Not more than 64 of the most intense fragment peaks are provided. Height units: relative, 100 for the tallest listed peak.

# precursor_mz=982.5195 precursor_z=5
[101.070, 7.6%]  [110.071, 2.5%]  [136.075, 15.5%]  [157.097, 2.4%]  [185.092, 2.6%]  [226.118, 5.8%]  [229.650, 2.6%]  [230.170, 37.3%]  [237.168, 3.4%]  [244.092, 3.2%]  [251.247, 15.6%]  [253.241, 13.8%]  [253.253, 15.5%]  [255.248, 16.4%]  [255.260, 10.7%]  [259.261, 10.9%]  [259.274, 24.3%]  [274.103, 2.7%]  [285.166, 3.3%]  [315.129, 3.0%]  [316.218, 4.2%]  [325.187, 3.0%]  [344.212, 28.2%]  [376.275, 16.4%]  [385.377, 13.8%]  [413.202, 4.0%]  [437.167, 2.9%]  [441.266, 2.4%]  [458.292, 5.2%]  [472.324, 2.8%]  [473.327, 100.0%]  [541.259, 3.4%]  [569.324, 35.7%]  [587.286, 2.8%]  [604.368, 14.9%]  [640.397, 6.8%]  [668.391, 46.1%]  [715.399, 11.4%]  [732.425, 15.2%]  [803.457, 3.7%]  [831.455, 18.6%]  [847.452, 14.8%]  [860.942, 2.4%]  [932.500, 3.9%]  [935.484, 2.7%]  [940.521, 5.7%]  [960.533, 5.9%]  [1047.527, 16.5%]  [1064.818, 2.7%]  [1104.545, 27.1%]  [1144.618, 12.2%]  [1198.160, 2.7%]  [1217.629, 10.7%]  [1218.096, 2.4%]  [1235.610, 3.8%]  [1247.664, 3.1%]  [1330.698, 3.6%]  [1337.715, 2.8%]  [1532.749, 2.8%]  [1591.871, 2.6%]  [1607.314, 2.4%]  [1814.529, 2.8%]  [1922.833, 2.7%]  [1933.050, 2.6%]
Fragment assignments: {"y1 +K[+229.1629]": 376.275, "y2 +P": 473.327, "y2++": 237.168, "y3 +M": 604.368, "y4 +Q": 732.425, "y5 +D": 847.452, "y6 +L": 960.533, "y8 +PS": 1144.618, "b1 +[+229.1629]-N": 344.212, "b2 +P": 441.266, "b3 +Q": 569.324, "b4 +V": 668.391, "b5 +Y": 831.455, "b6 +T": 932.500, "y4-NH3": 715.399, "b18-NH3++": 1217.629, "a1": 316.218, "a4": 640.397, "a5": 803.457, "internal PS-CO": 157.097, "internal PS": 185.092, "internal PQ": 226.118, "internal DQ": 244.092, "internal QAD": 315.129, "internal PQV": 325.187, "internal PSLD": 413.202, "internal PSLDQ": 541.259, "internal PLTM[+15.9949]Q": 587.286, "internal PDQLEK[+229.1629]": 940.521, "Imm-Q": 101.070, "Imm-H": 110.071, "Imm-Y": 136.075, "intact tag": 230.170}
Proposed peptides: {"[+229.1629]-NPQVYTNGLQADVHDK[+229.1629]PDQLEK[+229.1629]PLTM[+15.9949]QPSLDQMPK[+229.1629]": "probable, 90%"}
Mods: a TMT 6/10/11-plex tag on the N-terminus, a TMT 6/10/11-plex tag on K16, a TMT 6/10/11-plex tag on K22, oxidation on M26 and a TMT 6/10/11-plex tag on K35 | Elemental formula: C204[13C]16H355N51[15N]4O66S2 | Calculated monoisotopic mass: 4907.5973 Da | Explained intensity: 67% | Bonds covered: 13 of 34 | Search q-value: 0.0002 | Source protein: Vitellogenin (MGAL_10B083961, A0A8B6F3S5) | Residues: 311-345 | Organism: Mytilus galloprovincialis | Order taken from the database: N7-Q27, P28-S29

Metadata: The sample derives from Mytilus galloprovincialis. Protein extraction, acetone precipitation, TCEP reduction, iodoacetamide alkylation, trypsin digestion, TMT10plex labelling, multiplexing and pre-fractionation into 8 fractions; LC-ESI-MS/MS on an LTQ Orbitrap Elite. Sample details: material: oocytes; multiplexed conditions: seawater control, DMSO 1.5 M, ethylene glycol 1.5 M, each cryoprotectant with flash freezing or monitored slow freezing; fraction: 5. Digestion was done with trypsin. Analysis was carried out on LTQ Orbitrap Elite.